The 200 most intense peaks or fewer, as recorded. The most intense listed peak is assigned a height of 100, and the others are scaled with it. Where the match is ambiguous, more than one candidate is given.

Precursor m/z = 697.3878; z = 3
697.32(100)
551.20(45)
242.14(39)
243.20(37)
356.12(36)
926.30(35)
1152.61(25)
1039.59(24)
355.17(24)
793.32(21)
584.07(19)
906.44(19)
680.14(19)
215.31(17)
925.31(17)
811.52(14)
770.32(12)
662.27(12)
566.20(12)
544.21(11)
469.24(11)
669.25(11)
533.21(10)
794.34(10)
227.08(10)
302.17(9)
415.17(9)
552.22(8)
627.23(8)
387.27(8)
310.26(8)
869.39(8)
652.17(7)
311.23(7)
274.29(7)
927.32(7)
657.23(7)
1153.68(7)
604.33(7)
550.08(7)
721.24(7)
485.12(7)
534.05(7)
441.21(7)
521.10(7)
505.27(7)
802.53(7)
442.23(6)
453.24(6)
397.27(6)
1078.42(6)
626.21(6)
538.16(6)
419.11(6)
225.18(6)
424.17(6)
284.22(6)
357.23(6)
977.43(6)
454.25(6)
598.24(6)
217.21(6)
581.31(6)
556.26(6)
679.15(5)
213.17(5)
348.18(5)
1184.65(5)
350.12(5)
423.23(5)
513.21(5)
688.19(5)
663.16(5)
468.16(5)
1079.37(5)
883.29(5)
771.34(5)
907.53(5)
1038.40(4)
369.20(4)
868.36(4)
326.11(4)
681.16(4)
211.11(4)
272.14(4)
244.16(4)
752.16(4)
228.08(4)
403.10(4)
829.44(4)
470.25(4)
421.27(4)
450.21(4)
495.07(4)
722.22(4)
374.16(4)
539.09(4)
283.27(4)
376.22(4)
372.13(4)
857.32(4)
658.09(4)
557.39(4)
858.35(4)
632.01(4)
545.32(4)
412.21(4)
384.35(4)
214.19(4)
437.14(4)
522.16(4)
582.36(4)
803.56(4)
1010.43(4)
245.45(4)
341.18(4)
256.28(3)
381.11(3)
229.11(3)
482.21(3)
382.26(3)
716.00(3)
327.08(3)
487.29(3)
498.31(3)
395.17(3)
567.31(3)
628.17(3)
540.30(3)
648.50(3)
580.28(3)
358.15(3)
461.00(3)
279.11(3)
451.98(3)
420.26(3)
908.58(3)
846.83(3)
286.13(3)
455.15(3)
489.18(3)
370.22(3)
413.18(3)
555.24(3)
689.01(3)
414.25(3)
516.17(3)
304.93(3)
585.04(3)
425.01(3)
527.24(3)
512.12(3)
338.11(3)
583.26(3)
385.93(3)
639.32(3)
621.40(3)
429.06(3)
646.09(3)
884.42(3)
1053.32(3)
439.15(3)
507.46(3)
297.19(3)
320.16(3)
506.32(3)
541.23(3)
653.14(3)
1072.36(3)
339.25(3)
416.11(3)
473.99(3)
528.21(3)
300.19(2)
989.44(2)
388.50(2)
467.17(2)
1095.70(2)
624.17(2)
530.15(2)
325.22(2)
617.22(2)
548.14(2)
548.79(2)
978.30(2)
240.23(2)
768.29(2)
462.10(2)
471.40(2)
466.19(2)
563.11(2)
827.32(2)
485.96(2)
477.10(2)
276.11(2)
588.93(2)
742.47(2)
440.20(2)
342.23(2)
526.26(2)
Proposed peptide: IELLPFGIETALIEPGSYK
Estimated confidence: secure, 99%
Other possibilities: none
Bonds covered: 10 of 18; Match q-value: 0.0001
Fragment assignments: 338.11 b_3-H2O, 356.12 b_3, 357.23 b_3 isotope, 437.14 y_4-NH3, 469.24 b_4, 470.25 b_4 isotope, 489.18 y_9 2+, 533.21 y_5-H2O, 551.20 y_5, 552.22 y_5 isotope, 566.20 b_5, 567.31 b_5 isotope, 604.33 y_11 2+, 662.27 y_6-H2O, 663.16 y_6-H2O isotope, 680.14 y_6, 681.16 y_6 isotope, 770.32 b_7 or b_14 2+, 793.32 y_7, 794.34 y_7 isotope, 811.52 y_15 2+, 906.44 y_8, 907.53 y_8 isotope, 977.43 y_9, 978.30 y_9 isotope, 1078.42 y_10, 1079.37 y_10 isotope, 1184.65 b_11

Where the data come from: The sample material stems from Bacillus subtilis subsp. subtilis NCIB 3610 = ATCC 6051 = DSM 10. Sample details: strain: NCIB 3610; material: pellicle biofilm cells; time: 28 h. Proteolysis was carried out with trypsin. Ions fragmented via HCD. Fragment m/z values are accurate only to about 0.5.